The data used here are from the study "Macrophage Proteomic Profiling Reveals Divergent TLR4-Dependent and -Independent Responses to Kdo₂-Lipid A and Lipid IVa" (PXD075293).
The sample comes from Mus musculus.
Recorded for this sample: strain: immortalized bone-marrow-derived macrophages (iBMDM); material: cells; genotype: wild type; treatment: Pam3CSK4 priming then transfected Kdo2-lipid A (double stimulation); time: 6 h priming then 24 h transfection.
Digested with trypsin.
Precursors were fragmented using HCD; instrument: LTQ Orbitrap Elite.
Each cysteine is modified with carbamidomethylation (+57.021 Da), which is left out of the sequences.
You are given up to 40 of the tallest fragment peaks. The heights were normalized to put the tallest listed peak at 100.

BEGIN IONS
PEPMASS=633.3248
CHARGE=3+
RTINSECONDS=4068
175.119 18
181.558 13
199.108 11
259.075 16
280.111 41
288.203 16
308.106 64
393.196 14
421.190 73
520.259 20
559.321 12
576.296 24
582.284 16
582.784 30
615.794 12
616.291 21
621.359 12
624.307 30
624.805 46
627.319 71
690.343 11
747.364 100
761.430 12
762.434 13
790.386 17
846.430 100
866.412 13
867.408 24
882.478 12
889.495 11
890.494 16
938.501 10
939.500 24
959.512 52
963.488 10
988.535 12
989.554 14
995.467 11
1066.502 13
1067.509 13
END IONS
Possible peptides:
1. QGELLRDPAQCAAIAER [60%]
Observed mass: 1896.953 Da
Marked peaks:
y1: 175.119
y5: 559.321
precursor-H2O(3+): 627.319
y7: 790.386
b9-NH3: 963.488
Another precursor seems to contribute: CFIVGADNVGSK, charge 2, m/z 633.81; its peaks: b2 308.106, b3 421.190, b4 520.259, y7 690.343, y8 747.364, y9 846.430, y10 959.512